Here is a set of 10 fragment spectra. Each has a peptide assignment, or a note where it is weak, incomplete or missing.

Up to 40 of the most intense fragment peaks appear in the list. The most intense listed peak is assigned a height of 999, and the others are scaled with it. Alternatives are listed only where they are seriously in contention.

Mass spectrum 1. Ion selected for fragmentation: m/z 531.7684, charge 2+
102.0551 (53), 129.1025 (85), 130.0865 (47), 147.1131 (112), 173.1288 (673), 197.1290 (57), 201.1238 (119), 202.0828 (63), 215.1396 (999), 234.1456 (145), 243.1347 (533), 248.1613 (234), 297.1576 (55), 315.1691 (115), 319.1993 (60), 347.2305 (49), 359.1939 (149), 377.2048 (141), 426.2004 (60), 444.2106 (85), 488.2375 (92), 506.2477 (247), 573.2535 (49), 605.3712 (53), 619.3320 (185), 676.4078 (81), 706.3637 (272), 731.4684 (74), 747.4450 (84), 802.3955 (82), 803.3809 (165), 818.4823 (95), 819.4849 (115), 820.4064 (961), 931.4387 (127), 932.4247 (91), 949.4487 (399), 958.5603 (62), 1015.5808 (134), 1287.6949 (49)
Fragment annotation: 147.11 (y1); 248.16 (y2); 377.20 (y3); 506.25 (y4); 619.33 (y5); 706.36 (y6); 820.41 (y7); 949.45 (y8); 243.13 (b2); 444.21 (b4); 129.10 (y1-H2O); 130.09 (y1-NH3); 359.19 (y3-H2O); 488.24 (y4-H2O); 802.40 (y7-H2O); 803.38 (y7-NH3); 931.44 (y8-H2O); 932.42 (y8-NH3); 426.20 (b4-H2O); 215.14 (a2); 173.13 (internal-SL-CO); 201.12 (internal-SL); 202.08 (internal-NS); 297.16 (internal-NSL-H2O); 315.17 (internal-NSL); 102.06 (imm. E)
Likeliest peptide: LENSLEETK (high, 99%)
Formula: C44H75N11O19
Neutral mass: 1061.522 Da
Termini: one end was not made by the enzyme
Order not shown by the fragments: none

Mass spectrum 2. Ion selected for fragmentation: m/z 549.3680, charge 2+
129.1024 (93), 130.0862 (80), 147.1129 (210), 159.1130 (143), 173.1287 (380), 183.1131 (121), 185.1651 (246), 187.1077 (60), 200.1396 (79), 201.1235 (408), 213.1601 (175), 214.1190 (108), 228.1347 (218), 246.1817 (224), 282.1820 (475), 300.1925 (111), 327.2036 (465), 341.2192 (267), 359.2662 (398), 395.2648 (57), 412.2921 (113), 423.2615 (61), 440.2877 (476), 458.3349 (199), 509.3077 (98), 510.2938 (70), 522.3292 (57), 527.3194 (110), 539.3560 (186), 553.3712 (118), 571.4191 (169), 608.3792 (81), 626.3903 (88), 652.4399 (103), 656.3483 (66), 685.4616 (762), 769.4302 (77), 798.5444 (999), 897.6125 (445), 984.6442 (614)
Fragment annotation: 147.11 (y1); 246.18 (y2); 359.27 (y3); 458.33 (y4); 571.42 (y5); 685.46 (y6); 798.54 (y7); 897.61 (y8); 984.64 (y9); 201.12 (b2); 300.19 (b3); 527.32 (b5); 129.10 (y1-H2O); 130.09 (y1-NH3); 183.11 (b2-H2O); 282.18 (b3-H2O); 395.26 (b4-H2O); 509.31 (b5-H2O); 510.29 (b5-NH3); 173.13 (a2); 159.11 (internal-SV-CO); 185.17 (internal-VL-CO); 187.11 (internal-SV); 200.14 (internal-LN-CO); 213.16 (internal-VL); 228.13 (internal-LN); 327.20 (internal-VLN); 341.22 (internal-LNL); 440.29 (internal-VLNL)
Likeliest peptide: LSVLNLVIVK (high, 99%)
Formula: C52H96N12O13
Source protein: Small ribosomal subunit protein eS6 (Rps6, P62754)
Residues: 106-115
Neutral mass: 1096.721 Da
Termini: one end was not made by the enzyme
Order not shown by the fragments: none

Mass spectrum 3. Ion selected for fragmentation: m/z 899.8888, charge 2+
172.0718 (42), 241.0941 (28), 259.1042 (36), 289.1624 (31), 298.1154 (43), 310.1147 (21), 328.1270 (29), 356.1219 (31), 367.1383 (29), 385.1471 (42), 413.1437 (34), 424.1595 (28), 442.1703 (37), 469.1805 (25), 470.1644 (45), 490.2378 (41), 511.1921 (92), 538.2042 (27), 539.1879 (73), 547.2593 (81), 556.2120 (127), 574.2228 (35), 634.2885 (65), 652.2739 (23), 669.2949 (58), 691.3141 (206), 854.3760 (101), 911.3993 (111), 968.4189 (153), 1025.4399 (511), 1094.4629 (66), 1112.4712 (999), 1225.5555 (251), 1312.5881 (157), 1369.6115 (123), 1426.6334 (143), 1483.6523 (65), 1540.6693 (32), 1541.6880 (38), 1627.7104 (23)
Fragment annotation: no assignments
Likeliest peptide: none found
Neutral mass: 1797.763 Da

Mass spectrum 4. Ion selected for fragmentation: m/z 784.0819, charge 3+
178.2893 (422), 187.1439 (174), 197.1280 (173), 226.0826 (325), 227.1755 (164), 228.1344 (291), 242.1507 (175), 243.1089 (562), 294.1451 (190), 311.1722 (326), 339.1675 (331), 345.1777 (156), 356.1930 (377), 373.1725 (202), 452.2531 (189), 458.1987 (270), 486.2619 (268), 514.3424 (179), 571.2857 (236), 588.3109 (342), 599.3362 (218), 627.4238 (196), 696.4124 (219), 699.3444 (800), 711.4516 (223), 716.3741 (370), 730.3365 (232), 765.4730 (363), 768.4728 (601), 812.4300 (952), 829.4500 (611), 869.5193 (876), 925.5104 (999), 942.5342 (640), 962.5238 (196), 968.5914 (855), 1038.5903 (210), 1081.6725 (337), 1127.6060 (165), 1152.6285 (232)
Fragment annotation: no assignments
Likeliest peptide: no reliable match
Neutral mass: 2349.224 Da

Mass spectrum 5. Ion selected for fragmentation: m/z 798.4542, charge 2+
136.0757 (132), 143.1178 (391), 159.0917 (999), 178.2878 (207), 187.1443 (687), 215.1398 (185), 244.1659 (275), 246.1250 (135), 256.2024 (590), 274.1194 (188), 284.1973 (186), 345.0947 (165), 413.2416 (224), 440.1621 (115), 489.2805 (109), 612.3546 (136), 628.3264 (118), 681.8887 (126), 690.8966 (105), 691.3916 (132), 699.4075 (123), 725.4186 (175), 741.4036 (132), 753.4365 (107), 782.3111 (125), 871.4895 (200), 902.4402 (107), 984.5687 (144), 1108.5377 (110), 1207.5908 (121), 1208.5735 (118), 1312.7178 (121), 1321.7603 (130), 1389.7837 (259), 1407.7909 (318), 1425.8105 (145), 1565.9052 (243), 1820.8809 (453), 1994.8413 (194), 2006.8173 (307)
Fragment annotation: 244.17 (y2); 699.41 (y7); 871.49 (y9); 984.57 (y10); 1312.72 (y13); 1425.81 (y14); 284.20 (b2); 413.24 (b3); 725.42 (b6); 1407.79 (y14-H2O); 143.12 (a1); 256.20 (a2)
Likeliest peptide: (cam)-LLEAQIATGGIIDPK (medium, 80%) or something else (very low, 20%)
Neutral mass: 1594.894 Da

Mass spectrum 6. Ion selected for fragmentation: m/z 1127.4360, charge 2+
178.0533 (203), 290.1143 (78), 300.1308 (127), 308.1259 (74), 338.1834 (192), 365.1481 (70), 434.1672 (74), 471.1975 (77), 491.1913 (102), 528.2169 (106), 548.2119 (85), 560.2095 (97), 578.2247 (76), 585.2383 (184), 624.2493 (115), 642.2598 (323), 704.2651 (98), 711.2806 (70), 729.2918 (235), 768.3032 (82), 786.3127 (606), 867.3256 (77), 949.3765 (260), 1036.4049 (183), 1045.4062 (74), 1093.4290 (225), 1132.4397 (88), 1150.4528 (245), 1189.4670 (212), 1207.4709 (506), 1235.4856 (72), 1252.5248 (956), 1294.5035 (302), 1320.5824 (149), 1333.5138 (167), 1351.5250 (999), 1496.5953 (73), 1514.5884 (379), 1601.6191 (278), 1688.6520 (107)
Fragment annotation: 300.13 (y3); 471.20 (y6); 528.22 (y7); 585.24 (y8); 642.26 (y9); 729.29 (y10); 786.31 (y11); 949.38 (y12); 1036.40 (y13); 1093.43 (y14); 1150.45 (y15); 1207.47 (y16); 1294.50 (y17); 1351.53 (y18); 1514.59 (y19); 1601.62 (y20); 1688.65 (y21); 308.13 (b3); 365.15 (b4); 624.25 (y9-H2O); 711.28 (y10-H2O); 768.30 (y11-H2O); 1132.44 (y15-H2O); 1189.47 (y16-H2O); 1333.51 (y18-H2O); 290.11 (b3-H2O); 434.17 (b5-H2O); 491.19 (b6-H2O); 548.21 (b7-H2O)
Likeliest peptide: GSYGSGGSSYGSGGGSYGSGGGGGGHGS (high, 99%)
Formula: C89H124N30O40
Source protein: Keratin, type II cytoskeletal 1 (KRT1, P04264)
Residues: 550-577
Neutral mass: 2252.857 Da
Termini: one end was not made by the enzyme
Order not shown by the fragments: G1-Y3, S5-G7, H26-S28

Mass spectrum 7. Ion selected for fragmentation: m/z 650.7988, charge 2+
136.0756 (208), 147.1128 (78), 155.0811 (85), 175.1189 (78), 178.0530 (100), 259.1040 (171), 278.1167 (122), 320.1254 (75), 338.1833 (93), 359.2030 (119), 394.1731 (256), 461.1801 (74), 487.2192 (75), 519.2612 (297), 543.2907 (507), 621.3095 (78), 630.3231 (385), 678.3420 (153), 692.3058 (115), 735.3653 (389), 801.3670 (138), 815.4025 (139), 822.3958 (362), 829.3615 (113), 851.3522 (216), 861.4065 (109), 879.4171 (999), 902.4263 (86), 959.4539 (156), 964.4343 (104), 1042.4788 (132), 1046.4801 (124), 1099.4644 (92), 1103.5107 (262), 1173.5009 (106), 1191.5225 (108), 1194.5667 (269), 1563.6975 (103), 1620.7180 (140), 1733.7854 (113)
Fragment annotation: 147.11 (y1); 678.34 (y8); 735.37 (y9); 822.40 (y10); 879.42 (y11); 1042.48 (y12); 259.10 (b4); 861.41 (y11-H2O); 461.18 (b6-H2O); 136.08 (imm. Y)
Likeliest peptide: SGGGYGSGGGGSSSVK (fairly high, 90%)
Formula: C51H81N17O23
Source protein: Keratin, type II cytoskeletal 2 epidermal (KRT2, P35908)
Residues: 608-623
Neutral mass: 1299.583 Da
Termini: one end was not made by the enzyme
Order not shown by the fragments: S1-G4, G9-V15

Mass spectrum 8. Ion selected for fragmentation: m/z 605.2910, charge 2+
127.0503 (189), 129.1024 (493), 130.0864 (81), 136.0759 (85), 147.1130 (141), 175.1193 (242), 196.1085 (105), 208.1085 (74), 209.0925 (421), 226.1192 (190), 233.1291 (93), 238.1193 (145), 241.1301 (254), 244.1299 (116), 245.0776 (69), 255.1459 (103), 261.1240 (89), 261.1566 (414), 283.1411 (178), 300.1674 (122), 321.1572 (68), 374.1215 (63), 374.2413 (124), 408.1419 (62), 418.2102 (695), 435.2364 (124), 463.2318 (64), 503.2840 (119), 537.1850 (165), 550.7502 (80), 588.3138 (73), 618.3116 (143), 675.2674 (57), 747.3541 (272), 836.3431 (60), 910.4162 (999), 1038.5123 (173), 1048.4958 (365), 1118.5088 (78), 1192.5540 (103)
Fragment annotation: 147.11 (y1); 261.16 (y2); 374.24 (y3); 503.28 (y4); 618.31 (y5); 747.35 (y6); 910.42 (y7); 1038.51 (y8); 300.17 (b2); 463.23 (b3); 836.34 (b6); 129.10 (y1-H2O); 130.09 (y1-NH3); 244.13 (y2-NH3); 283.14 (b2-NH3); 435.24 (a3); 245.08 (internal-ED); 374.12 (internal-EDE); 408.14 (internal-YED); 537.19 (internal-YEDE); 136.08 (imm. Y)
Likeliest peptide: (cam)-NKYEDEINK (fairly high, 90%)
Formula: C51H80N14O20
Neutral mass: 1208.567 Da
Order not shown by the fragments: none

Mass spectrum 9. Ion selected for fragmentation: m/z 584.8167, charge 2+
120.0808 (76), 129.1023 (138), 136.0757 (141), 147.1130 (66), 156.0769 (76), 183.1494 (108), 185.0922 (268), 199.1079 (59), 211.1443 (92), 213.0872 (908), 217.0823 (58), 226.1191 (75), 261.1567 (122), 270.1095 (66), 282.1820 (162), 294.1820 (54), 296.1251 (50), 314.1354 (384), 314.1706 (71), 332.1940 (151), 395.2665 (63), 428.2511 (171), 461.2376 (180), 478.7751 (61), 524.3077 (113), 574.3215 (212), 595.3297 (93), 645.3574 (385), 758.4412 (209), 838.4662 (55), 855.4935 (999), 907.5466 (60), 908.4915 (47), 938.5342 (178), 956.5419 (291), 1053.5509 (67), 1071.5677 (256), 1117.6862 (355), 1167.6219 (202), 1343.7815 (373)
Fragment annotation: 147.11 (y1); 261.16 (y2); 332.19 (y3); 461.24 (y4); 574.32 (y5); 645.36 (y6); 758.44 (y7); 855.49 (y8); 428.25 (y8²⁺); 956.54 (y9); 478.78 (y9²⁺); 1071.57 (y10); 213.09 (b2); 314.14 (b3); 129.10 (y1-H2O); 838.47 (y8-NH3); 938.53 (y9-H2O); 1053.55 (y10-H2O); 296.13 (b3-H2O); 185.09 (a2); 183.15 (internal-PL-CO); 199.11 (internal-TP); 211.14 (internal-PL); 217.08 (internal-DT); 282.18 (internal-PLA); 314.17 (internal-ALE); 395.27 (internal-PLAL); 524.31 (internal-PLALE)
Likeliest peptide: PDTPLALEANK (high, 99%)
Formula: C51H85N13O18
Source protein: Interleukin enhancer-binding factor 3 (Ilf3, Q9Z1X4)
Residues: 590-600
Neutral mass: 1167.619 Da
Termini: one end was not made by the enzyme
Order not shown by the fragments: none

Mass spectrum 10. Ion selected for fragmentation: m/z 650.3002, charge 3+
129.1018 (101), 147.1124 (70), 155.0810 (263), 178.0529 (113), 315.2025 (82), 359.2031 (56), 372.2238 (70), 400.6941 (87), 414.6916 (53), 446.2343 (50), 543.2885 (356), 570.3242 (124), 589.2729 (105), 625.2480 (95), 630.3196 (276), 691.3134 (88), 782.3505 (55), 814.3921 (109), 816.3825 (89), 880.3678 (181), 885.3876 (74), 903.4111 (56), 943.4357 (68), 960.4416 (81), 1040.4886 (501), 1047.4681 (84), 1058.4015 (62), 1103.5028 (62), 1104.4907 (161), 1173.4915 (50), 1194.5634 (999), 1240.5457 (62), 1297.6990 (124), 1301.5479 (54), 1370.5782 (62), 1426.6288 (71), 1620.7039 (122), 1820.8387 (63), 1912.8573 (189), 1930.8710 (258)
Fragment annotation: 359.20 (y3); 446.23 (y4); 543.29 (y5); 630.32 (y6); 816.38 (y8); 903.41 (y9); 960.44 (y10); 1047.47 (y11); 1104.49 (y12); 1426.63 (y15); 782.35 (y16²⁺); 1620.70 (y17); 1820.84 (y19); 691.31 (b7-NH3); 414.69 (b8-NH3²⁺); 885.39 (b9-NH3); 1173.49 (b13-NH3)
Likeliest peptide: QSLGHGQHGSGSGQ(deam)SPSPSR (high, 98%)
Formula: C77H121N29O31
Source protein: Hornerin (HRNR, Q86YZ3)
Neutral mass: 1947.879 Da
Order not shown by the fragments: S2-L3, G6-H8, G13-Q14, P18-R20

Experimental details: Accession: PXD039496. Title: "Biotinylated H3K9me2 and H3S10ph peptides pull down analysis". The sample was prepared from Mus musculus. Biotinylated peptides bound to streptavidin magnetic beads, incubated with RIPA cell lysate, washed, on-bead trypsin digestion. enzyme=trypsin. Mass spectrometer used: Orbitrap Fusion Lumos. Fragment m/z values are singly charged equivalents where a charge could be assigned, and as recorded otherwise.